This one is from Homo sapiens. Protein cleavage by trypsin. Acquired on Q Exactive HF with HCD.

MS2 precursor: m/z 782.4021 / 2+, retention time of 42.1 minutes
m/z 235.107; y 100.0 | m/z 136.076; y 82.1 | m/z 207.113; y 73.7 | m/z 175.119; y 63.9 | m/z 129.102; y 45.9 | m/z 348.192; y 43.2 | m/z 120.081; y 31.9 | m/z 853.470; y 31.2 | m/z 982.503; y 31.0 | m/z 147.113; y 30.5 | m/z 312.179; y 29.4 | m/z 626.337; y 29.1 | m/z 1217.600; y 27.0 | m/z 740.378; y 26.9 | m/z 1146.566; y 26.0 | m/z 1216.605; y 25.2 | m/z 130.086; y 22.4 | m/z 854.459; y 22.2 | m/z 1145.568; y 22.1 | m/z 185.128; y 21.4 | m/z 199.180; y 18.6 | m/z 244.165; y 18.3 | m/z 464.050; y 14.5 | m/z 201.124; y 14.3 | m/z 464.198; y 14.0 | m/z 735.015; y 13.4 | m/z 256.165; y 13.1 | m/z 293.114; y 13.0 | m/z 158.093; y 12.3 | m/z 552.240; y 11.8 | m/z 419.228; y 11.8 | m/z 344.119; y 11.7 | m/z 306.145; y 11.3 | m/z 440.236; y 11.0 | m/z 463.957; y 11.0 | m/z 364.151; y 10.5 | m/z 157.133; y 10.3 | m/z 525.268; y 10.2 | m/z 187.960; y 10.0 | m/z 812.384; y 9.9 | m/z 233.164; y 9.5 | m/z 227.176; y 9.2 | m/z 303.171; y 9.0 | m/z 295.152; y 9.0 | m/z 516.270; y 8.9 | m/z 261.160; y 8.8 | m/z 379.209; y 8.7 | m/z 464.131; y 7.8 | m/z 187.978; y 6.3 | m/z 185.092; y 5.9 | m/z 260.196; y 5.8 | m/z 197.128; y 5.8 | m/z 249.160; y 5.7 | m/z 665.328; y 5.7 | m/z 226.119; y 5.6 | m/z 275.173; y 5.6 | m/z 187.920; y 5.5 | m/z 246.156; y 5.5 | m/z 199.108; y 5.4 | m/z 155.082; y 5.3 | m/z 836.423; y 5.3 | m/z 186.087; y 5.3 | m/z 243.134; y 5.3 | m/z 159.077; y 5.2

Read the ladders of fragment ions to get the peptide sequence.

Precursor neutral mass is 1562.790 Da (m/z 782.4021, charge state 2+).

The y series is read from the C-terminus and starts from water plus a proton (19.018):
y1 175.119: +156.101 = R
y2 312.179: +137.060 = H
y3 440.236: +128.057 = Q
y5 626.337: +186.101 = tentatively S + V, order unknown
y6 740.378: +114.041 = N
y7 853.470: +113.092 = L/I
y8 982.503: +129.033 = E
y9 1145.568: +163.065 = Y
y10 1216.605: +71.037 = A
Subtracting the last y ion from MH+: 347.19 = an unassigned stretch

Here is the b series, read from the N-terminus and starting from a proton (1.007):
b2 235.107: +234.100 = tentatively A + Y, or F + S, or H + P, order unknown
b3 348.192: +113.085 = L/I
b4 419.228: +71.036 = A

That gives {234.100}LAYELN{186.101}QHR; these steps do not settle the rest. Any L could be I.

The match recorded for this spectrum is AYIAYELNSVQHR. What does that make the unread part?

234.100 Da is AY, whose residues add up to 234.100.
186.101 Da is SV, whose residues add up to 186.100.
The peptide's calculated mass is 1562.784 Da.

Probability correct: 99%
Labelled peaks:
m/z 136.076: Imm-Y
m/z 157.133: internal-IA-CO
m/z 158.093: y(1)-NH3
m/z 175.119: y(1)
m/z 185.128: internal-IA
m/z 207.113: a(2)
m/z 235.107: b(2)
m/z 243.134: internal-EL
m/z 293.114: internal-YE
m/z 295.152: y(2)-NH3
m/z 312.179: y(2)
m/z 348.192: b(3)
m/z 364.151: internal-AYE
m/z 419.228: b(4)
m/z 440.236: y(3)
m/z 626.337: y(5)
m/z 740.378: y(6)
m/z 853.470: y(7)
m/z 982.503: y(8)
m/z 1145.568: y(9)
m/z 1146.566: y(9) iso1
m/z 1216.605: y(10)
m/z 1217.600: y(10) iso1